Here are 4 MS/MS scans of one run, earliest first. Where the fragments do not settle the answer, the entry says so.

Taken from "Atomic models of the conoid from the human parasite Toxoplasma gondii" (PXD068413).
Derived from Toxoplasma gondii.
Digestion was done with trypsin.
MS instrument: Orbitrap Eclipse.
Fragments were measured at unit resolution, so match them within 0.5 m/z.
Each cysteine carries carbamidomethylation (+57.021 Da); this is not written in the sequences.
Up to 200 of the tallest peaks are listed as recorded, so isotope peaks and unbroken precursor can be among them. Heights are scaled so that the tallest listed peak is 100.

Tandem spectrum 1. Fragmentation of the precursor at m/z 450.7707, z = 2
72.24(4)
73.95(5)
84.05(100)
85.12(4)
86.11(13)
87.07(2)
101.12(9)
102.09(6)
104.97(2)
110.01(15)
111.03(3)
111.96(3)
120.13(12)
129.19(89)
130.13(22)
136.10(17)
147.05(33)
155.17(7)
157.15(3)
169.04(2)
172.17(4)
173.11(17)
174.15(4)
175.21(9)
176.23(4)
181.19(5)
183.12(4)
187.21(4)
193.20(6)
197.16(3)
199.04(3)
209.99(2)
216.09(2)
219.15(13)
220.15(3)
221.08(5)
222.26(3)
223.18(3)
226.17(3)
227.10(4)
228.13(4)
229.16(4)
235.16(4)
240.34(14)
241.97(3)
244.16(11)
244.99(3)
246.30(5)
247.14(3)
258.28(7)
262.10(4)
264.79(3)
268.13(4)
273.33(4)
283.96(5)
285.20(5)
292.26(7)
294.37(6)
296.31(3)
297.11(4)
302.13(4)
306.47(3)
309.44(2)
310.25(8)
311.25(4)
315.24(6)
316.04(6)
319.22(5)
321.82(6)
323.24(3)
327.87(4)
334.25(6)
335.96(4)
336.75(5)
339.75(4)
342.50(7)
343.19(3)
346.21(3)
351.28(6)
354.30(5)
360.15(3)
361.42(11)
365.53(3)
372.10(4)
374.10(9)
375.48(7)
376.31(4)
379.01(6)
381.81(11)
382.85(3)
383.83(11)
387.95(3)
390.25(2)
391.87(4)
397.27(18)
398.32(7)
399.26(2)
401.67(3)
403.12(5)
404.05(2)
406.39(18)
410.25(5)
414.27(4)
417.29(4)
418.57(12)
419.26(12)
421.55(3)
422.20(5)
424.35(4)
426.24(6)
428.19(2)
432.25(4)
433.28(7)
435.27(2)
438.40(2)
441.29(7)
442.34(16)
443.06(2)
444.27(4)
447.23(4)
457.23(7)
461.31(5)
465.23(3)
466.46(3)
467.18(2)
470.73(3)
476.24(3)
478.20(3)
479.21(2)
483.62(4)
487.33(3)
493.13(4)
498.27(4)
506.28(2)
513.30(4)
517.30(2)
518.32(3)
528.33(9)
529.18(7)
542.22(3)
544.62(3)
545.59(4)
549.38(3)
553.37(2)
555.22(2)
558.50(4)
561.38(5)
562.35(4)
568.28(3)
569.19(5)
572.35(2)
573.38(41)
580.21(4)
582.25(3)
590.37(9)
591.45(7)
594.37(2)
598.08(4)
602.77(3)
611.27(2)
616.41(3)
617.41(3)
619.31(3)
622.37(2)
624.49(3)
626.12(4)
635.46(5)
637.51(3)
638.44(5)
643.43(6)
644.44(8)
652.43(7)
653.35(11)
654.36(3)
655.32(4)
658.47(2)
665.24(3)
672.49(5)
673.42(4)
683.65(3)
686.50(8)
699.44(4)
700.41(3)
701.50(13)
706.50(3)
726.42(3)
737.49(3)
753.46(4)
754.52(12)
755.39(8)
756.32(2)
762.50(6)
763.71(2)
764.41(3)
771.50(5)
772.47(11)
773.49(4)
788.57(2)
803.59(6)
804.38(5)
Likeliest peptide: unidentified
Observed mass: 899.527 Da

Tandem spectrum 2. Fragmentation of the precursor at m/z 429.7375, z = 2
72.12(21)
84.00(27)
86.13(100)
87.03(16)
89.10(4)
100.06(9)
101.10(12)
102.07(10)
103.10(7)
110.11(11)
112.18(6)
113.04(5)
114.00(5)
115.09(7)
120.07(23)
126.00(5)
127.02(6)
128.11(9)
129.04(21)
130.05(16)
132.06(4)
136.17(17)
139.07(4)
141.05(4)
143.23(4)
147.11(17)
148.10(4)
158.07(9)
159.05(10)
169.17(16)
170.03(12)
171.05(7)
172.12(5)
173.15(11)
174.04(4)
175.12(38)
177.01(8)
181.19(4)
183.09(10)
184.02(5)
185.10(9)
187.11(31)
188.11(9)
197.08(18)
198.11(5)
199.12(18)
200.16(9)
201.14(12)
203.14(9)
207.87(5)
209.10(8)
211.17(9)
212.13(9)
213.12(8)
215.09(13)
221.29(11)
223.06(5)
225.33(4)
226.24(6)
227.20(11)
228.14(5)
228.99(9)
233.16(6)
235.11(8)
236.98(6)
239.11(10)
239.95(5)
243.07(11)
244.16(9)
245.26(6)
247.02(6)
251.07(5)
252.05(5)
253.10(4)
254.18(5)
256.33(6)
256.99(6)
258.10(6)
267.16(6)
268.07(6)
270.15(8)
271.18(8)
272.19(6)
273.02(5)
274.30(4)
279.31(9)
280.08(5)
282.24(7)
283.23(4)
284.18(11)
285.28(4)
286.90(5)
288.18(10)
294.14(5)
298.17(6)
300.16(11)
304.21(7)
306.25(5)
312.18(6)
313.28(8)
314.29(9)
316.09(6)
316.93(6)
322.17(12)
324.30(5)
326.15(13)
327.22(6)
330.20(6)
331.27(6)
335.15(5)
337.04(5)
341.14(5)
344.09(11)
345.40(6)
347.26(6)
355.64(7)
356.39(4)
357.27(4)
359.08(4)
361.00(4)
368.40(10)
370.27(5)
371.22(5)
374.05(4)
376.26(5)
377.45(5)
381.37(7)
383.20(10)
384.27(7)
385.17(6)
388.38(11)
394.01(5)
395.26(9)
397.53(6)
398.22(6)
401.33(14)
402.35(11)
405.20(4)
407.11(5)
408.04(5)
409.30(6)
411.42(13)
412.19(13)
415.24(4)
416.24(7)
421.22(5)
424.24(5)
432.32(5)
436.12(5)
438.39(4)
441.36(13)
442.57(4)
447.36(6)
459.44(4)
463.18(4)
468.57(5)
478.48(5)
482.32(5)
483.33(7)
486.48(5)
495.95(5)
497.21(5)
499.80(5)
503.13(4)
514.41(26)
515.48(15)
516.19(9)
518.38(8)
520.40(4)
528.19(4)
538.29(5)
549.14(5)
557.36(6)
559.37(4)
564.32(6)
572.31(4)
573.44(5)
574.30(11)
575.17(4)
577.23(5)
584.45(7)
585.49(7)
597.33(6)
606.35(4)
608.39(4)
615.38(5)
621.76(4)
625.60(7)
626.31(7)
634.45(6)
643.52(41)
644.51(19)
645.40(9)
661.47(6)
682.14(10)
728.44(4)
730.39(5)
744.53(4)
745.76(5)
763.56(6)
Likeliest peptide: none found
Observed mass: 857.460 Da

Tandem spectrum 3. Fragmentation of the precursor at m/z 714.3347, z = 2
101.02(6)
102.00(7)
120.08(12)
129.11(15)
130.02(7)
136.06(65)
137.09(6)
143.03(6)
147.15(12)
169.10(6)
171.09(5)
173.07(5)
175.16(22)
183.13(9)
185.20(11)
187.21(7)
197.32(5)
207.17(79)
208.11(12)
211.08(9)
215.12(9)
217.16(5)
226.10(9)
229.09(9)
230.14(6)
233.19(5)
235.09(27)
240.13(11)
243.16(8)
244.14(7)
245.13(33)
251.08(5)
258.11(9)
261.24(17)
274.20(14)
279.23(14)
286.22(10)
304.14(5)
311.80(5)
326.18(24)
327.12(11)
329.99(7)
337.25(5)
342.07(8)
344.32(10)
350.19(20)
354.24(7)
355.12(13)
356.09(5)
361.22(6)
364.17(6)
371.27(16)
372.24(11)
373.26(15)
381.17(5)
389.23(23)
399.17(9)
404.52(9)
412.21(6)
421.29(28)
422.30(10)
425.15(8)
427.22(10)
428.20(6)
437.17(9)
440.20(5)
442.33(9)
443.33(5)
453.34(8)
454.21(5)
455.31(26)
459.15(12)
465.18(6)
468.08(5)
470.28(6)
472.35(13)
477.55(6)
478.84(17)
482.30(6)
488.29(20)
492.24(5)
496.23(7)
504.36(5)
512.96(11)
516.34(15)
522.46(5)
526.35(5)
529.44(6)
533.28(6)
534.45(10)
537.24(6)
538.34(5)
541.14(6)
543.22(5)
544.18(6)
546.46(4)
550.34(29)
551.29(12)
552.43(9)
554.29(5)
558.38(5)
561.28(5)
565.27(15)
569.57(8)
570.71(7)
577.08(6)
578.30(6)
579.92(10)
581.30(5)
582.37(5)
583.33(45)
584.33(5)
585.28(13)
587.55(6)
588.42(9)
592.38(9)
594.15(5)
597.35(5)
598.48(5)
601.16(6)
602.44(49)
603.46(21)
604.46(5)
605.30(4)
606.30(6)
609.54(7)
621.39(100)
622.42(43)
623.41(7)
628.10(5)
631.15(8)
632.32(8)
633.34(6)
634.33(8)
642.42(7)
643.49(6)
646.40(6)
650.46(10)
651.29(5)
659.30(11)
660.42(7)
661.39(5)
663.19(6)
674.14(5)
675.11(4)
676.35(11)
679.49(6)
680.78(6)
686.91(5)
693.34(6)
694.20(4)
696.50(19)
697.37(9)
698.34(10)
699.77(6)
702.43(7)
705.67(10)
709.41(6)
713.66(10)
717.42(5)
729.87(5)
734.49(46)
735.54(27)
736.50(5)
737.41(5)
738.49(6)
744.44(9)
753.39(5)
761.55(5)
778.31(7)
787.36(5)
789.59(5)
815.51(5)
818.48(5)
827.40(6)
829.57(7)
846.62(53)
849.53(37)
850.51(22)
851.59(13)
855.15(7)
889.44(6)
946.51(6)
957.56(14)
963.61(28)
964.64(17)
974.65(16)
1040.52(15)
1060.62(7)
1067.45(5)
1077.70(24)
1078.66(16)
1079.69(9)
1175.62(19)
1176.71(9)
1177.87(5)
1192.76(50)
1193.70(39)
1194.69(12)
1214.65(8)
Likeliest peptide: not identified
Observed mass: 1426.655 Da

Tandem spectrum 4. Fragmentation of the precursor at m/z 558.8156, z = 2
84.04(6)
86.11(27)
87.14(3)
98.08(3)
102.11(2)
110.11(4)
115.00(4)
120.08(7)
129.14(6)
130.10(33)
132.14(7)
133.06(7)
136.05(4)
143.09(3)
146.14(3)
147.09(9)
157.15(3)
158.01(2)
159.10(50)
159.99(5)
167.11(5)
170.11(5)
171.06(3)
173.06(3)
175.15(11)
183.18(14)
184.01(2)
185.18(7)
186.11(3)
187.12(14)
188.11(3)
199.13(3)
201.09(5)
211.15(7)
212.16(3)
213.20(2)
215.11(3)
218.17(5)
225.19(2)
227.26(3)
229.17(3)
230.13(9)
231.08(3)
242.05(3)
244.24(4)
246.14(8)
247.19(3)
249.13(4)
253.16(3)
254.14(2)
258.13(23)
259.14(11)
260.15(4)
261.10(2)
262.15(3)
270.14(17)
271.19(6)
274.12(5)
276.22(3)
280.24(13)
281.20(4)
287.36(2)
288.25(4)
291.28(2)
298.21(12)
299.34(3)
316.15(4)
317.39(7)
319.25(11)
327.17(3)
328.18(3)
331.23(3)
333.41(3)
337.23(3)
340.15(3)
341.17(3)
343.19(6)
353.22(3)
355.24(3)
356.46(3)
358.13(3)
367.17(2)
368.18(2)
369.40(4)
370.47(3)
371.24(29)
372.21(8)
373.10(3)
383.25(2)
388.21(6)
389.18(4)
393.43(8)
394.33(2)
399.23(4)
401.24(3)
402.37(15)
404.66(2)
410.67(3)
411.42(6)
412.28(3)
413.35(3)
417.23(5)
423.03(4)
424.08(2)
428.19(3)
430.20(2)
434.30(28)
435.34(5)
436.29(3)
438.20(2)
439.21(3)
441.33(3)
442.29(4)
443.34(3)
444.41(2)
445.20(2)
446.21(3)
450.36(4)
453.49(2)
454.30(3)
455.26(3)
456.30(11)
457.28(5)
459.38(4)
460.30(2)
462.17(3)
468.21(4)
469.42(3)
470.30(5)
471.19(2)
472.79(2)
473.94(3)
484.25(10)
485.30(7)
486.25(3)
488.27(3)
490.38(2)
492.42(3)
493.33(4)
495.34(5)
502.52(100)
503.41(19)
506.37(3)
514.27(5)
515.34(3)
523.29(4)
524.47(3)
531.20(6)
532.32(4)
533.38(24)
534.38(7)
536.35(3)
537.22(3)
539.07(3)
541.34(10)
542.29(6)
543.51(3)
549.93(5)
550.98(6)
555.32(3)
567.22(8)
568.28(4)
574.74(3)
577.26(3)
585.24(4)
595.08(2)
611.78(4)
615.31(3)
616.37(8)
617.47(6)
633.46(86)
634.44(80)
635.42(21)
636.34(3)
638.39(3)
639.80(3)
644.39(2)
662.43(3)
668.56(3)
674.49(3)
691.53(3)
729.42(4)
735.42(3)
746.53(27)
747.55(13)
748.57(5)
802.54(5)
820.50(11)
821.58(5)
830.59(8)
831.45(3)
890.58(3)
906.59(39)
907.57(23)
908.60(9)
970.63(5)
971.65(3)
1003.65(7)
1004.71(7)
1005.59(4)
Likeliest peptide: LPCLPLFTR (medium)
Observed mass: 1115.617 Da
Ion assignments: {"175.15": "y1", "183.18": "a2", "258.13": "y2-H2O", "276.22": "y2", "353.22": "b3-H2O", "371.24": "b3", "372.21": "b3 M+1", "456.30": "a4", "484.25": "b4", "502.52": "y8(2+)", "536.35": "y4", "633.46": "y5", "746.53": "y6", "747.55": "y6 M+1", "906.59": "y7", "907.57": "y7 M+1", "1003.65": "y8"}